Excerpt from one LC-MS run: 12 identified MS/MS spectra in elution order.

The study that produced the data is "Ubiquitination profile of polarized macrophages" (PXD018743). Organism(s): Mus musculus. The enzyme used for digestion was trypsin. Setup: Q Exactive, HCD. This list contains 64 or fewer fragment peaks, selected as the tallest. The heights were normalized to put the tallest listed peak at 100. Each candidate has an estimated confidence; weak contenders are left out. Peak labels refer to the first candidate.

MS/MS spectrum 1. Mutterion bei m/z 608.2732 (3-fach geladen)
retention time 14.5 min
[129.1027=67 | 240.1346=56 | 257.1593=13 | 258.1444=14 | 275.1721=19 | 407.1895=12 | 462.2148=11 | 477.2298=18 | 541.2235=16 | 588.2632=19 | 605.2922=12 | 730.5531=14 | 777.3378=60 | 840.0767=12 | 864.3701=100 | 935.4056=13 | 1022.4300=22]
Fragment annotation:
864.3701	y8
129.1027	y1-H2O
777.3378	y7
240.1346	b2-H2O
1022.4300	y10
588.2632	y5-NH3
275.1721	y2
477.2298	y4
541.2235	b5-H2O
258.1444	b2
935.4056	y9
257.1593	y2-H2O
605.2922	y5
Proposed sequence: EKDAN[+0.9840]K[+114.0429]SASGDQSDQK
Est. probability: 0.90
Could also be: -
Elemental formula: C70H115N23O34

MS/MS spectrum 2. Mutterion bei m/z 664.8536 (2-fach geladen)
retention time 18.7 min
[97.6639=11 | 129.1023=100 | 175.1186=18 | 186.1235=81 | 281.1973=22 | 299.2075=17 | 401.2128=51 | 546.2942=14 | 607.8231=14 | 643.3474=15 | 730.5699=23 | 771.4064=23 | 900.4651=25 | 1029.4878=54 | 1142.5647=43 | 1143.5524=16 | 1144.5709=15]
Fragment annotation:
186.1235	b2
1029.4878	y7
401.2128	y3
1142.5647	y8
900.4651	y6
771.4064	y5
281.1973	b3-H2O
175.1186	y1
299.2075	b3
643.3474	y4
Proposed sequence: GKLEEQK[+114.0429]PER via the M+1 peak
Est. probability: 0.99
Could also be: -
Elemental formula: C55H94N18O20
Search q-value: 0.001

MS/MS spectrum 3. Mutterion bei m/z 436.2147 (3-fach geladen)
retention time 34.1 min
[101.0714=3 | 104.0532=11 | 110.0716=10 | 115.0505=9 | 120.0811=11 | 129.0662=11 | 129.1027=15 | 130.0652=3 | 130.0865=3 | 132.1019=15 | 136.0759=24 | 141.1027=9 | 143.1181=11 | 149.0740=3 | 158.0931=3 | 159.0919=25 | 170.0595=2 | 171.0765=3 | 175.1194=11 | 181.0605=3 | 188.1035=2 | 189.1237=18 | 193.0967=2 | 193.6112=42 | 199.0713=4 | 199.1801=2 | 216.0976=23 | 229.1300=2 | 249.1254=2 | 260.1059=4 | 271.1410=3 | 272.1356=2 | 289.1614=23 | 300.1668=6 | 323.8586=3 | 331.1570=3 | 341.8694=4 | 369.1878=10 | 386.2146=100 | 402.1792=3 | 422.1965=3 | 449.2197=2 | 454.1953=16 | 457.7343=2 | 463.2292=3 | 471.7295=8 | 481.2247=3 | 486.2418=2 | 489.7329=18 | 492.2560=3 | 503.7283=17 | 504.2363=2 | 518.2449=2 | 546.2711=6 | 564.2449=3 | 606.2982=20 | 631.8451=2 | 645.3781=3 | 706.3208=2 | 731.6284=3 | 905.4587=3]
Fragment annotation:
386.2146	y4
193.6112	y4++
159.0919	imm. W
136.0759	imm. Y
289.1614	y3
216.0976	b2
606.2982	y6
175.1194	y1
369.1878	y4-NH3
115.0505	GG internal
300.1668	GK[+114.0429] internal
546.2711	y9++
199.0713	b2-NH3
402.1792	b3
463.2292	K[+114.0429]GY internal
905.4587	y8
158.0931	y1-NH3
188.1035	a2
272.1356	y3-NH3
Proposed sequence: TNWGK[+114.0429]GYPGGR
Est. probability: 0.99
Could also be: -
Elemental formula: C57H83N19O17
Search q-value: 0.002

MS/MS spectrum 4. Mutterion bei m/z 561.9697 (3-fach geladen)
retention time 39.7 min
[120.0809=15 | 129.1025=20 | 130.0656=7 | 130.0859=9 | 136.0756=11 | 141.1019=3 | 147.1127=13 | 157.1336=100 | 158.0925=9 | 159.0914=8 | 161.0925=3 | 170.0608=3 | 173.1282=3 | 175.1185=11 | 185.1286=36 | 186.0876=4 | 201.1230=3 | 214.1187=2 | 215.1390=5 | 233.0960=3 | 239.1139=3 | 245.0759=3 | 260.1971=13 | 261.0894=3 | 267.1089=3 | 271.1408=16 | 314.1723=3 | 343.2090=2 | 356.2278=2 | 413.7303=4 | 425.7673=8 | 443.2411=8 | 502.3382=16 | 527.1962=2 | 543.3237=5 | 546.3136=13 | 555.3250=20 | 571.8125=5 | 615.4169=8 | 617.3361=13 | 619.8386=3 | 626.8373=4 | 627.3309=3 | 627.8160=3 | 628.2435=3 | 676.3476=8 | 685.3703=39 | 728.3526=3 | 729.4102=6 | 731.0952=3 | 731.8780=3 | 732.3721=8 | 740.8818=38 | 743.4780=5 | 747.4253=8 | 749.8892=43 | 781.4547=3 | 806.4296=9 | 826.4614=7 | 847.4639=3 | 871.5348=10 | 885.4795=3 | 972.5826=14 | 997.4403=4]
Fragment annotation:
157.1336	a2
749.8892	y11++
685.3703	y10++
740.8818	y11-H2O++
185.1286	b2
129.1025	y1-H2O
555.3250	y8++
502.3382	y3
972.5826	y7
147.1127	y1
546.3136	y8-H2O++
260.1971	y2
871.5348	y6
806.4296	y12++
130.0859	y1-NH3
615.4169	y4
743.4780	y5
314.1723	b3
261.0894	EM internal
267.1089	EH internal
233.0960	EM-CO internal
239.1139	HT internal
527.1962	EMEH internal
356.2278	LK[+114.0429] internal
Proposed sequence: ALEMEHTQQLK[+114.0429]LK via the M+1 peak
Est. probability: 0.99
Could also be: -
Elemental formula: C72H123N21O23S
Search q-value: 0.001

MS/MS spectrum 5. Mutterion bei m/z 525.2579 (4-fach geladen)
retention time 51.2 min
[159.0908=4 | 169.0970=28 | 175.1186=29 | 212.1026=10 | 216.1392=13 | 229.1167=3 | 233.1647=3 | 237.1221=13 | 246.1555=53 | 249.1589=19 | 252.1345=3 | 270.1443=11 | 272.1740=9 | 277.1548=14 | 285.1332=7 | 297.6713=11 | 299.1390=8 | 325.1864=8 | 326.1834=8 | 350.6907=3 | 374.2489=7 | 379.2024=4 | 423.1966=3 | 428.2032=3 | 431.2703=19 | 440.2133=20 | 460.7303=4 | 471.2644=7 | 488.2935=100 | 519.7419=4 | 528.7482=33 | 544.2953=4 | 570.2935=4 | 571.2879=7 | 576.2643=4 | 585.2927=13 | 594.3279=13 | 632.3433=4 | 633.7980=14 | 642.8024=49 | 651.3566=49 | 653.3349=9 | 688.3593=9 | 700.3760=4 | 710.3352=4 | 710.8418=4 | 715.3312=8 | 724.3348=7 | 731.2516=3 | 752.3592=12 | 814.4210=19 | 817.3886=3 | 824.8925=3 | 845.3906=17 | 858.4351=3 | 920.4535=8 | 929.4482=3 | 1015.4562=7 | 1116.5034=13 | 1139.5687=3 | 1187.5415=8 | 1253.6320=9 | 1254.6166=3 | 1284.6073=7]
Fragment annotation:
488.2935	y3
246.1555	y2
651.3566	y4
642.8024	b11++
528.7482	b9++
175.1186	y1
169.0970	b2
440.2133	PNLD internal
814.4210	y5
845.3906	b7
633.7980	b11-H2O++
585.2927	b10++
270.1443	b3
212.1026	PN internal
1253.6320	y9
326.1834	y4++
325.1864	PNL internal
715.3312	b12-H2O++
724.3348	b12++
285.1332	FH internal
1284.6073	b11
471.2644	y3-NH3
519.7419	b9-H2O++
423.1966	b7++
252.1345	b3-H2O
929.4482	y6
229.1167	LD internal
824.8925	y12-NH3++
Proposed sequence: PATYQFHPNLDYYK[+114.0429]AR
Est. probability: 0.99
Could also be: -
Elemental formula: C97H136N26O27
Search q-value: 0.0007

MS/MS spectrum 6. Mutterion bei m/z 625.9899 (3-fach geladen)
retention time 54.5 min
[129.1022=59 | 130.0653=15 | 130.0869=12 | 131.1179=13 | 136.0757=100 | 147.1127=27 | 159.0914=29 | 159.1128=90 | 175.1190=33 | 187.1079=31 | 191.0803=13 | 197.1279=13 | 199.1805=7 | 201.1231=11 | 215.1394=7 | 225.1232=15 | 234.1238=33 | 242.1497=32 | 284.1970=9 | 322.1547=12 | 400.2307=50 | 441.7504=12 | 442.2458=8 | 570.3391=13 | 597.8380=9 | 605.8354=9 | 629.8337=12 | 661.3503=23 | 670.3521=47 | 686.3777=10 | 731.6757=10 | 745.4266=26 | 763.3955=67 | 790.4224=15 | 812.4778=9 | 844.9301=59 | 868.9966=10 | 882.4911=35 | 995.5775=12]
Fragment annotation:
136.0757	imm. Y
159.1128	a2
763.3955	y11++
844.9301	y12++
670.3521	y10++
882.4911	y6
175.1190	y1
187.1079	b2
159.0914	imm. W
745.4266	y5
661.3503	y10-H2O++
197.1279	TL-H2O internal
441.7504	y6++
995.5775	y7
201.1231	SL internal
605.8354	y9++
215.1394	TL internal
Proposed sequence: SVYWENTLHSLK[+114.0429]QR via the M+1 peak
Est. probability: 0.99
Could also be: -
Elemental formula: C83H127N25O25
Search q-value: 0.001

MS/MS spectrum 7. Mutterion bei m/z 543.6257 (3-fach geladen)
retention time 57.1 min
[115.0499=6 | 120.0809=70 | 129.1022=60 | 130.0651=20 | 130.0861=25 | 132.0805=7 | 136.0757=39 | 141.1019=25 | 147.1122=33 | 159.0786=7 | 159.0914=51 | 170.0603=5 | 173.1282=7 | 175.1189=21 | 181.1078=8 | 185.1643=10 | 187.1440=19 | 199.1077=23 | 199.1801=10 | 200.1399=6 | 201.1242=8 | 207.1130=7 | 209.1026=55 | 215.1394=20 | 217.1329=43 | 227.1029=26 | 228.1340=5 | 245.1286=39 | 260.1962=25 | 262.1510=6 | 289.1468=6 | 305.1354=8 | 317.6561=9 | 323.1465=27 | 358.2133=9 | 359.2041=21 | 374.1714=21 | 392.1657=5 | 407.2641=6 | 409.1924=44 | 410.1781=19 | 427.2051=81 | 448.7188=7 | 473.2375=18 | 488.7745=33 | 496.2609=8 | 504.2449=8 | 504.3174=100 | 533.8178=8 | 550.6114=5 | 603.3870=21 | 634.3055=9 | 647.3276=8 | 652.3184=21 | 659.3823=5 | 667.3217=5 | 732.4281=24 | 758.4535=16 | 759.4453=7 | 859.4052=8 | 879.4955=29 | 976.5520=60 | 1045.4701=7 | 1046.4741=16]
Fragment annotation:
504.3174	y4
120.0809	imm. F
129.1022	y1-H2O
976.5520	y8
209.1026	b2
217.1329	PF-CO internal
245.1286	PF internal
488.7745	y8++
147.1122	y1
879.4955	y7
323.1465	b3
130.0861	y1-NH3
260.1962	y2
732.4281	y6
603.3870	y5
652.3184	b5
374.1714	PFE internal
410.1781	b4
473.2375	PFEV internal
358.2133	PFL internal
634.3055	b5-H2O
317.6561	b5-H2O++
181.1078	a2
305.1354	b3-H2O
448.7188	b7++
407.2641	y3
392.1657	b4-H2O
Proposed sequence: HANSK[+114.0429]PFEVPFLK via the M+1 peak
Est. probability: 0.99
Could also be: -
Elemental formula: C76H114N20O20
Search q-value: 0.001

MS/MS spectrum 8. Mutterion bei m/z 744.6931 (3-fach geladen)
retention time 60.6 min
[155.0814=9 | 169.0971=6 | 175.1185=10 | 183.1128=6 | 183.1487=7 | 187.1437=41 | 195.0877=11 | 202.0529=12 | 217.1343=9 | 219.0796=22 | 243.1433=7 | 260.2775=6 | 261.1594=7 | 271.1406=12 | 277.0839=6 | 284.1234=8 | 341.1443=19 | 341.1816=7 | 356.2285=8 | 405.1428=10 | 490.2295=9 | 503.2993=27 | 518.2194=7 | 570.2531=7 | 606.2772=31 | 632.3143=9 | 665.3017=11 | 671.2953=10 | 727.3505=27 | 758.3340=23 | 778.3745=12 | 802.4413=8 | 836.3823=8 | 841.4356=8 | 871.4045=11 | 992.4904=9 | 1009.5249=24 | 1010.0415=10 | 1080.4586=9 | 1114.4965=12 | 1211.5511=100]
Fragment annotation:
1211.5511	y12
606.2772	y12++
727.3505	y13++
503.2993	FIK[+114.0429] internal
758.3340	y7
219.0796	b2
341.1443	b4-CH4SO
1114.4965	y11
778.3745	b7
871.4045	y8
665.3017	b6
195.0877	GH internal
671.2953	y6
405.1428	b4
490.2295	a5
155.0814	b2-CH4SO
284.1234	b3-CH4SO
356.2285	IK[+114.0429] internal
261.1594	IF internal
570.2531	y5
518.2194	b5
277.0839	M[+15.9949]E internal
Proposed sequence: AM[+15.9949]EGIFIK[+114.0429]PGADLSTGHDEL via the M+1 peak
Est. probability: 0.99
Could also be: -
Elemental formula: C96H151N25O34S
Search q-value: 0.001

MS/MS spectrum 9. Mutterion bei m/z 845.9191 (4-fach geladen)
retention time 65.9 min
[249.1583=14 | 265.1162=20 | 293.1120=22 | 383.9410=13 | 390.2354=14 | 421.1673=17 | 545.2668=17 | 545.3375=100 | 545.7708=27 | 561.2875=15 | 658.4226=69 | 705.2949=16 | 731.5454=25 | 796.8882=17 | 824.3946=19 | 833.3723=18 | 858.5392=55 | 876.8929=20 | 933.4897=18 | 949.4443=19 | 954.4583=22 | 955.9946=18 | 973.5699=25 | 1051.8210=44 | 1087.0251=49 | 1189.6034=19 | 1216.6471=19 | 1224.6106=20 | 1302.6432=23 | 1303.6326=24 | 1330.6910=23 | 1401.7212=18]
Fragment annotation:
545.3375	y5
658.4226	y6
858.5392	y8
1051.8210	y27+++
973.5699	y9
1330.6910	y12
1302.6432	y23++
954.4583	y25+++
293.1120	YE internal
1224.6106	y21++
265.1162	YE-CO internal
1216.6471	y11
1401.7212	y13
421.1673	YEQ internal
390.2354	b3
Proposed sequence: IIYEQEGVYIHSSC[+57.0215]GK[+114.0429]ANDQDSLISGILR via the M+1 peak
Est. probability: 0.90
Could also be: -
Elemental formula: C145H231N41O50S
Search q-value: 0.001

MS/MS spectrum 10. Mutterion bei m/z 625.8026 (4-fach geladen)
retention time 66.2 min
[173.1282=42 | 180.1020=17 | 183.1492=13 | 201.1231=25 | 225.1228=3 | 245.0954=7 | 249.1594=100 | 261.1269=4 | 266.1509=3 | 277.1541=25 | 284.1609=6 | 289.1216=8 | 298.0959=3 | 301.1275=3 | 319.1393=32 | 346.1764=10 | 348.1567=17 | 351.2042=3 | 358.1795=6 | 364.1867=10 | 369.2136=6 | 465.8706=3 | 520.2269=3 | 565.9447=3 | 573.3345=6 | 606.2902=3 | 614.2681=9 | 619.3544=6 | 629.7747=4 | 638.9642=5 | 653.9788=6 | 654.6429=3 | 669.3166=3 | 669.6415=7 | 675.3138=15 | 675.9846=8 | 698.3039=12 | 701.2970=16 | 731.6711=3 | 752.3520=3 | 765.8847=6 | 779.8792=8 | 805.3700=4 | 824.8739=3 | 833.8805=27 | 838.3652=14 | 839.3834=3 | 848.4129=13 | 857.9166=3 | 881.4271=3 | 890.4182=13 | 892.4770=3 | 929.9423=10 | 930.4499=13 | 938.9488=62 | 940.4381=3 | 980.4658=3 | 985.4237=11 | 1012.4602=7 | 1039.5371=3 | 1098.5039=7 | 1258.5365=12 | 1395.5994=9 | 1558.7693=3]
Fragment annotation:
249.1594	a2
938.9488	y16++
173.1282	LS-CO internal
319.1393	y2
833.8805	y14++
277.1541	b2
201.1231	LS internal
348.1567	SIM[+15.9949] internal
701.2970	y6
675.3138	y17+++
838.3652	y7
890.4182	y15++
930.4499	y16-H2O++ iso1
698.3039	y11++
1258.5365	y10
985.4237	y8
929.9423	y16-H2O++
346.1764	b3-H2O
364.1867	b3
1395.5994	y11
614.2681	y5
1098.5039	y9
245.0954	M[+15.9949]P internal
1012.4602	y17++
619.3544	PLGTIH internal
358.1795	IM[+15.9949]P internal
369.2136	PLGT internal
805.3700	y13++
629.7747	y10++
261.1269	IM[+15.9949] internal
980.4658	y17-CH4SO++
301.1275	y2-H2O
824.8739	y14-H2O++
298.0959	HC[+57.0215] internal
606.2902	b5-H2O
465.8706	y11+++
Proposed sequence: YLSIM[+15.9949]PLGTIHC[+57.0215]IFHSTGHHY
Est. probability: 0.99
Could also be: -
Elemental formula: C114H166N30O30S2
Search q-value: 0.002

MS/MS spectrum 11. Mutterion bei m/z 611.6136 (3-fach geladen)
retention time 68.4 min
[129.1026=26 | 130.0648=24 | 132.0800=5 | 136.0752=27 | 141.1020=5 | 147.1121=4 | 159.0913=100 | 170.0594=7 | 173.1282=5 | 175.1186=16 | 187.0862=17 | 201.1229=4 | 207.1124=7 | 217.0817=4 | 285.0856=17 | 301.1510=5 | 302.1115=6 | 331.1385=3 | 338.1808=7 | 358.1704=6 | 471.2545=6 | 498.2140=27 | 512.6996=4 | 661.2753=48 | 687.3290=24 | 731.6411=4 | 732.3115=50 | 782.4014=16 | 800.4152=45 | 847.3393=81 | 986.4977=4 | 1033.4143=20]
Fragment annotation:
159.0913	imm. W
847.3393	y6
732.3115	y5
661.2753	y4
800.4152	b6
136.0752	imm. Y
498.2140	y3
687.3290	b5
1033.4143	y7
175.1186	y1
782.4014	b6-H2O
338.1808	y2
358.1704	b2
471.2545	b3
302.1115	WD internal
173.1282	LS-CO internal
217.0817	SE internal
201.1229	LS internal
986.4977	b7
331.1385	y4++
Proposed sequence: K[+114.0429]N[+0.9840]LSELWDAYC[+57.0215]YR
Est. probability: 0.90
Could also be: -
Elemental formula: C81H117N21O26S

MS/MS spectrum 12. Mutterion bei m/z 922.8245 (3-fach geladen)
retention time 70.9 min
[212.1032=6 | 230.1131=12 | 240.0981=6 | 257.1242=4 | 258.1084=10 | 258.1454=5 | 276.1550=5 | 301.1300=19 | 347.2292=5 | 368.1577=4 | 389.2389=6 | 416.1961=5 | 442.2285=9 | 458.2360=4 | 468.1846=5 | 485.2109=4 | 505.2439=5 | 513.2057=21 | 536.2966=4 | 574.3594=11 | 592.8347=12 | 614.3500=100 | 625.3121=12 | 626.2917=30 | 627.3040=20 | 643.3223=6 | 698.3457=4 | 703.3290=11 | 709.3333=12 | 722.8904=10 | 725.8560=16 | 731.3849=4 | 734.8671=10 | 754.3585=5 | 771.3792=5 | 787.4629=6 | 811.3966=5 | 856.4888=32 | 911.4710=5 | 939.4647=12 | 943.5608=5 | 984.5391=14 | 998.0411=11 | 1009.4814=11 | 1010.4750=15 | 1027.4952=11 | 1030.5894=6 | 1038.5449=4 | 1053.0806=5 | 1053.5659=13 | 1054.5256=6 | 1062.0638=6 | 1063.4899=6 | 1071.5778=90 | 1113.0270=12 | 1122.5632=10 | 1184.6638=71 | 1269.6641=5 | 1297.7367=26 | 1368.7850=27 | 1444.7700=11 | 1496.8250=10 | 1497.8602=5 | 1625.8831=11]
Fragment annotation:
614.3500	y5
1071.5778	y8
1184.6638	y9
856.4888	y6
626.2917	b5-NH3
1368.7850	y11
1297.7367	y10
513.2057	b4-NH3
301.1300	WN internal
1010.4750	b9-NH3
984.5391	y7
1053.5659	y8-H2O
230.1131	b2
592.8347	y9++
625.3121	b5-H2O
1009.4814	b9-H2O
1027.4952	b9
1625.8831	y13
998.0411	y17++
1122.5632	b10-H2O
258.1084	EQ internal
1496.8250	y12
442.2285	QALE internal
212.1032	b2-H2O
1062.0638	y18++
240.0981	EQ-H2O internal
389.2389	y3
643.3223	b5
771.3792	b6
276.1550	y2
754.3585	b6-NH3
416.1961	b3
1053.0806	y18-H2O++
258.1454	y2-H2O
536.2966	y8++
257.1242	GQA internal
458.2360	SQK[+114.0429] internal
Proposed sequence: QTWNLQGQALEQAIISQK[+114.0429]PQLEK via the M+1 peak
Est. probability: 0.99
Could also be: -
Elemental formula: C121H197N35O39
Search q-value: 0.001